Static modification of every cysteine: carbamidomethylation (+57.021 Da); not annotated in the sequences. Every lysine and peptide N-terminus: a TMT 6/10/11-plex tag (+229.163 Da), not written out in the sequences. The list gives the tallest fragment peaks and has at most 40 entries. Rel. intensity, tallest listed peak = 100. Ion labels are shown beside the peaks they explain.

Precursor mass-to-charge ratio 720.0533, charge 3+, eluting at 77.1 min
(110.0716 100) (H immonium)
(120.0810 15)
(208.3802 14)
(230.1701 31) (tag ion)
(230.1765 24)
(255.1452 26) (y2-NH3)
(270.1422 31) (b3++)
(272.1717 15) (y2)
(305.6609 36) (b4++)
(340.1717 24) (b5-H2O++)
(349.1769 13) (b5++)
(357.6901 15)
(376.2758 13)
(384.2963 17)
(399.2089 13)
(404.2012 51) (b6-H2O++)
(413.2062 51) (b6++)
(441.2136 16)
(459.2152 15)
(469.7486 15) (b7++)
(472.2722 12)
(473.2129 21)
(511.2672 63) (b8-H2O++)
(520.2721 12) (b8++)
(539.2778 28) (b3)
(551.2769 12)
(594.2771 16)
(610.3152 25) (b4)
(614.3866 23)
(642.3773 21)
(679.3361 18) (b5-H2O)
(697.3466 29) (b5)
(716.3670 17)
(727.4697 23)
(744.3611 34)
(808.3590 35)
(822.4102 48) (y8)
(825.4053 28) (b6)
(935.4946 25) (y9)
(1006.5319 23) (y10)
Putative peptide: GHDASQITLALGTAASYPR
Estimated confidence: 99%
PTMs: only the fixed ones | Chemical formula: C91[13C]4H153N26[15N]O30 | Calculated mass: 2157.1381 Da | Mass error: -0.0 ppm | Explained intensity: 66% | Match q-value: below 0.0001 | From protein: Negative elongation factor C/D (NELFCD, Q8IXH7) | Species: Homo sapiens | Measured neutral mass: 2157.138 Da | Order not shown by the fragments: G1-D3, G12-Y17, P18-R19

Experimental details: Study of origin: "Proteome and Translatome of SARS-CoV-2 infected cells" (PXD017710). This sample is of Homo sapiens origin. Conditions of this sample: run type: fraction series; material: cells; fraction: 7. Proteolysis was carried out with trypsin. Spectra were recorded on Q Exactive HF using HCD fragmentation.